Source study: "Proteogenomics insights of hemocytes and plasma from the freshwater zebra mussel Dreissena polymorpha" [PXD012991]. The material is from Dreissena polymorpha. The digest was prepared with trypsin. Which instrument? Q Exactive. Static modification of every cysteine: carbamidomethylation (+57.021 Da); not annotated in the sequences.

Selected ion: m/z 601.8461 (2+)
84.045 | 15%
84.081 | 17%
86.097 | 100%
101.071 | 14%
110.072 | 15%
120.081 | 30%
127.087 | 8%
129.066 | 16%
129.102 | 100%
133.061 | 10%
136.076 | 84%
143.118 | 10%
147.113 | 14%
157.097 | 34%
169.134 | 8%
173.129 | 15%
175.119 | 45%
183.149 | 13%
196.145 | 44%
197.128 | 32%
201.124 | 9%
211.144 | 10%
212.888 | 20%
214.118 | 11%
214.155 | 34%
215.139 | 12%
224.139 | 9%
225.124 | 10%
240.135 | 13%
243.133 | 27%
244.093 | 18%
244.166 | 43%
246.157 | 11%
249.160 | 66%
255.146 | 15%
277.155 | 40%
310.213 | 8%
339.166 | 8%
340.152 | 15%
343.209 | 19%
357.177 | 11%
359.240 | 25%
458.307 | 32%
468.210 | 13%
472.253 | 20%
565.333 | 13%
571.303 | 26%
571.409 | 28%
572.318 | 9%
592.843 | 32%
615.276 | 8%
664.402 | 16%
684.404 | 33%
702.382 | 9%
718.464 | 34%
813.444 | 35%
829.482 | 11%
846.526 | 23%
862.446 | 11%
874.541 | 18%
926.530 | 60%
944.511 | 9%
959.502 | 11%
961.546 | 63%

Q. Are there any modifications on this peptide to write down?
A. None.

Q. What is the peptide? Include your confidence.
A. QIDQFLVIAR
Est. probability: 99%
Other contenders: n/a

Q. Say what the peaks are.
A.
- imm L/I, 86.10
- y8, 961.55
- y1, 175.12
- y6, 718.46
- a2, 214.16
- y4, 458.31
- precursor-H2O^2+, 592.84
- imm F, 120.08
- y3, 359.24
- y7, 846.53
- imm Q-NH3, 84.05
- b3-NH3, 340.15
- a1, 101.07
- b4-NH3, 468.21
- y2, 246.16
- b3, 357.18
- y7-NH3, 829.48
- b2-NH3, 225.12
- b2-H2O, 224.14
- y8-NH3, 944.51
- b3-H2O, 339.17
- b5-NH3, 615.28

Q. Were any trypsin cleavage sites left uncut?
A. No.